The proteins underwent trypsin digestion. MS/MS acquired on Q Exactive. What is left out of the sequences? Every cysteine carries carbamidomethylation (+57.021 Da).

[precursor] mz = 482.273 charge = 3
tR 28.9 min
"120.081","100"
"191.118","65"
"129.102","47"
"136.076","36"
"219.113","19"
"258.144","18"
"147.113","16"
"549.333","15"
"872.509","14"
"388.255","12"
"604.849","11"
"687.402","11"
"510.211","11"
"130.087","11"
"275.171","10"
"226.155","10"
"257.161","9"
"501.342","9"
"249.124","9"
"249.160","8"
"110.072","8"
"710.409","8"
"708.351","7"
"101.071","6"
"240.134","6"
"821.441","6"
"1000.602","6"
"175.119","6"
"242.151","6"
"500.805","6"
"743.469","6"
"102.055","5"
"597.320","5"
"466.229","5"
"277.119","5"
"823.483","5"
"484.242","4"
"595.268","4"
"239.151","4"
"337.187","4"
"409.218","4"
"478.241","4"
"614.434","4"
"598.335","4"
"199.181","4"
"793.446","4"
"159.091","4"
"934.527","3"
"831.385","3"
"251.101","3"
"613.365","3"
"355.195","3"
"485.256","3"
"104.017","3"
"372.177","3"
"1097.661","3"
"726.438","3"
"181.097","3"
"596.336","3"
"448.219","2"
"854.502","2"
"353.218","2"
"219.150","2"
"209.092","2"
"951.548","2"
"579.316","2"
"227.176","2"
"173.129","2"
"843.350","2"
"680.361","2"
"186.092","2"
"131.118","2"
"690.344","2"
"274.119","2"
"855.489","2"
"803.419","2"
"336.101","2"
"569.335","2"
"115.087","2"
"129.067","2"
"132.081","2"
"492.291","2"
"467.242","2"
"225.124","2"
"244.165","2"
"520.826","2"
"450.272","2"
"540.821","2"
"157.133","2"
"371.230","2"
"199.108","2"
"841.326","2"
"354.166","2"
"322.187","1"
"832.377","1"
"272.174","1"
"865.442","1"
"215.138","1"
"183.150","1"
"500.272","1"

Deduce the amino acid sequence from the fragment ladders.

The precursor appears at m/z 482.273 with charge 3+; its neutral mass is 1443.797 Da.

y series from the C-terminal end, starting value H2O + H+ (19.018):
y1 147.113: +128.095 = K
y2 275.171: +128.058 = Q
y3 388.255: +113.084 = L/I
y4 501.342: +113.087 = L/I
y6 743.469: +242.127 = a mass that would fit E + L/I, or K + N
y7 872.509: +129.040 = E
y8 1000.602: +128.093 = K
y9 1097.661: +97.059 = P
Last y ion to MH+: 347.14 = a gap, left open

Stepping through the b ions from the N-terminus, beginning from a proton (1.007):
b2 219.113: +218.106 = a mass that would fit A + F
b? 831.385: +612.272 = a gap, left open

The complement of y 1097.661 lies 129.04 from b 219.113: E
The complement of y 743.469 lies 129.04 from b 831.385: E
The complement of y 501.342 lies 113.08 from b 831.385: L/I

These singly charged ions give only part of the sequence: [218.106 Da]EPKEELLLQK. L stands for leucine or isoleucine, which have the same mass.

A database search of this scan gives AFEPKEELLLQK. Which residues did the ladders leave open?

218.106 Da is AF, whose residues add up to 218.106.
Its calculated mass is 1443.797 Da, and the precursor gives 1443.797.

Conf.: firm, 99%
Interpreted peaks: 101.071 Imm-Q; 102.055 Imm-E; 120.081 Imm-F; 129.102 y1-H2O; 130.087 y1-NH3; 147.113 y1; 191.118 a2; 199.181 internal LL-CO; 219.113 b2; 226.155 internal PK; 227.176 internal LL; 242.151 internal LQ; 249.124 internal FE-CO; 257.161 y2-H2O; 258.144 y2-NH3; 275.171 y2; 277.119 internal FE; 337.187 internal EPK-H2O; 354.166 internal EEL-H2O; 355.195 internal EPK; 371.230 y3-NH3; 372.177 internal EEL; 388.255 y3; 484.242 internal EPKE; 492.291 y8-NH3^2; 500.272 internal KEEL; 500.805 y8^2; 501.342 y4; 540.821 y9-NH3^2; 549.333 y9^2; 597.320 internal PKEEL; 604.849 y10-H2O^2; 710.409 internal PKEELL; 726.438 y6-NH3; 743.469 y6; 831.385 b7; 854.502 y7-H2O; 855.489 y7-NH3; 872.509 y7; 1000.602 y8; 1097.661 y9